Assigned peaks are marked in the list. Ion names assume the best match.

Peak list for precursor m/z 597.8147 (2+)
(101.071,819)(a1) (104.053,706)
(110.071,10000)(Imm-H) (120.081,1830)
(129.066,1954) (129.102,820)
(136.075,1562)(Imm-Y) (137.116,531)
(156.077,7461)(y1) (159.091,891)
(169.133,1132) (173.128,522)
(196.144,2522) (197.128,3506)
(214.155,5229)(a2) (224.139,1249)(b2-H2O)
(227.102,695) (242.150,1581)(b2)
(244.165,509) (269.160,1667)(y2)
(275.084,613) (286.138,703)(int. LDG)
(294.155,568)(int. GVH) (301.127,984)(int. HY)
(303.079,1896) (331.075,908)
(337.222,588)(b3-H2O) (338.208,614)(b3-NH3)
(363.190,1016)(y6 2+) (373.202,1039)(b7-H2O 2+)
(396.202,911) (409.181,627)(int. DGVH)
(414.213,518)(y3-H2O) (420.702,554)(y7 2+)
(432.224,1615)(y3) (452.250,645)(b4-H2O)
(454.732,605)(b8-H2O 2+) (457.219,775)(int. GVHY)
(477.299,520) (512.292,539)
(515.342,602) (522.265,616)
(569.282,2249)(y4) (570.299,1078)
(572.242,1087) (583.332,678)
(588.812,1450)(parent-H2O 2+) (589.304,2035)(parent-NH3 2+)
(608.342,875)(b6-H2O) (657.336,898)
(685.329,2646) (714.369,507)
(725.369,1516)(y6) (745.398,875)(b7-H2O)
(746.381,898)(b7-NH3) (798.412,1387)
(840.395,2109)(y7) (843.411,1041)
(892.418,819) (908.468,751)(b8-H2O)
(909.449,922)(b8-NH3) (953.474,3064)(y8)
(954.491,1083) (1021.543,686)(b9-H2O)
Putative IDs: {"QILDGVHYLH": "99%"}
Chemical formula: C55H83N15O15
Calculated mass: 1193.6193 Da
Bonds covered: 7 of 9
Protein match: Death-associated protein kinase 3 (DAPK3, O43293)
Species: Homo sapiens
Order taken from the database: Q1-I2, G5-V6

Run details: The sample was prepared from Homo sapiens. Conditions of this sample: material: cultured cells; method: SILAC triplex (light, medium, heavy), Q Exactive HCD DDA; mixed cell types: embryonic stem cells, embryonic stem cell-derived MSC, bone marrow-derived MSC; extract: chromatin-bound protein fraction; fraction: 7. Frag. method: HCD.